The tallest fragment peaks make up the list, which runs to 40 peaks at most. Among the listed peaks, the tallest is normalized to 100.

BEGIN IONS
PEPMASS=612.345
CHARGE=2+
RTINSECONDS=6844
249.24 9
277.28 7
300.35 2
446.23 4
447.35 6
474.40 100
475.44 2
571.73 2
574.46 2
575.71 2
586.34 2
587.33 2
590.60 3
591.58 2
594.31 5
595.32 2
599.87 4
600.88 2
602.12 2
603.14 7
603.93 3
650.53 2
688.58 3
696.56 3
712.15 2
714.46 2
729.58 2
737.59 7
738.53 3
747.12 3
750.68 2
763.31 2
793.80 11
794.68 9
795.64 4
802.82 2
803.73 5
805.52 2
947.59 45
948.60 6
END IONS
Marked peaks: 574.46 -> y4, 737.59 -> y5, 947.59 -> y7, 474.40 -> y7++, 277.28 -> b2, 249.24 -> a2, 738.53 -> y5 M+1, 948.60 -> y7 M+1
Candidate sequences: {"YIPLYIQWK": "highly likely, 95%"}
Modified residues: none
Chemical formula: C63H90N12O13
Explained intensity: 63%
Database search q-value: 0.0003
Observed mass: 1222.675 Da
Residues whose order the peaks leave open: Y1-I2, P3-L4, I6-K9

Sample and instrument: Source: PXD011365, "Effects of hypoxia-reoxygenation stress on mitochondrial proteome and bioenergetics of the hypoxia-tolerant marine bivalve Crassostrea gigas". The sample was obtained from Magallana gigas. The sample: material: gill mitochondria; extract: phosphoprotein-enriched mitochondrial proteins. Peptides were produced with trypsin as the protease. Fragmentation was done with CID. Fragments were measured at unit resolution, so match them within 0.5 m/z.